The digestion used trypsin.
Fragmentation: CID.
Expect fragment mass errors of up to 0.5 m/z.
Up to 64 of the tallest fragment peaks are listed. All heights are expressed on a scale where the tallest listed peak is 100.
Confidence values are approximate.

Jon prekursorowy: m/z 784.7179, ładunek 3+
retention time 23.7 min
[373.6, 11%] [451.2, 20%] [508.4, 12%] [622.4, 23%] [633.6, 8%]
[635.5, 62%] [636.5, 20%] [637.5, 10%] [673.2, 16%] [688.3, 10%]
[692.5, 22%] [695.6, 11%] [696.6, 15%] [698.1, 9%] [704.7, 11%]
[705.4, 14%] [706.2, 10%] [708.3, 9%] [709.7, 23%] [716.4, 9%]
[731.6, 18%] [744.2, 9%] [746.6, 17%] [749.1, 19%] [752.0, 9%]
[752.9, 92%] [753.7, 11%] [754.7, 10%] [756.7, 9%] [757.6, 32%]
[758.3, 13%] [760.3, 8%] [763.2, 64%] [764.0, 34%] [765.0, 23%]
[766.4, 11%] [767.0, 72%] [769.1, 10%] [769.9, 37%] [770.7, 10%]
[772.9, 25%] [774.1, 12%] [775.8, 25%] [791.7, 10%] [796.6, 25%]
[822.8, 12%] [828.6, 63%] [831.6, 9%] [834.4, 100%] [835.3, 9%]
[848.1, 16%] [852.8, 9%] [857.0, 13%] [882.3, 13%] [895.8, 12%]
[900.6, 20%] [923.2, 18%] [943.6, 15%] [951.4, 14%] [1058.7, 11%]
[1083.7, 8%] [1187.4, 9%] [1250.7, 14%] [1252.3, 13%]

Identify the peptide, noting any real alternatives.
1. (+304.21)-SHSGNISC(+57.02)M(+15.99)DFSSNGK(+304.21) [0.99]

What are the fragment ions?
769.9 -> b11-H2O^2, 796.6 -> y5, 622.4 -> y3, 709.7 -> y4, 692.5 -> y4-NH3, 900.6 -> b6, 451.2 -> y1 or b6^2, 923.2 -> b14^2, 943.6 -> y6, 951.4 -> b15^2, 705.4 -> b10^2, 508.4 -> y2, 822.8 -> b12^2, 1058.7 -> y7